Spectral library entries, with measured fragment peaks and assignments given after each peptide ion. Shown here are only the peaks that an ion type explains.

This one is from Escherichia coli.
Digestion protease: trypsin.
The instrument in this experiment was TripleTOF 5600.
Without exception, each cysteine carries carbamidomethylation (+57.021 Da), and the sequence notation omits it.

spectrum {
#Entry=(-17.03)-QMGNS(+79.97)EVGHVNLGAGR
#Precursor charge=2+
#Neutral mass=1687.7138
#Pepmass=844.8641
Peak m/z|Relative intensity|Ion
795.872|100|precursor-H3PO4++
587.337|46|y6
880.485|39|y9
686.399|29|y7
360.199|25|y4
414.146|21|b4
823.465|19|y8
473.287|18|y5
905.377|18|b9-H3PO4
1108.588|18|y11
612.204|14|b6-H3PO4
1003.335|8|b9
1216.429|7|b11
86.097|7|immonium L/I
175.121|7|y1
545.792|7|y11-H2O++
570.310|7|y6-NH3
979.537|7|y10
1177.614|7|y12-H3PO4
}
Confidence: 99%

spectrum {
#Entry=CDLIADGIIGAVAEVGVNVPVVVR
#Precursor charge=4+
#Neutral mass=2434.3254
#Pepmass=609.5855
Peak m/z|Relative intensity|Ion
569.377|100|y5
938.587|75|y9
276.067|59|b2
296.197|50|internal VPV
175.118|44|y1
745.329|44|b7
86.097|30|immonium L/I
1037.651|30|y10
228.136|25|internal GAV
502.239|25|b4
472.325|21|y4
311.173|20|internal NVP
357.176|20|internal IADG
389.150|20|b3
552.359|20|y5-NH3
858.405|20|b8
668.447|16|y6
573.266|15|b5
881.565|15|y8
840.399|10|b8-H2O
1166.710|10|y11
}
Confidence: 99%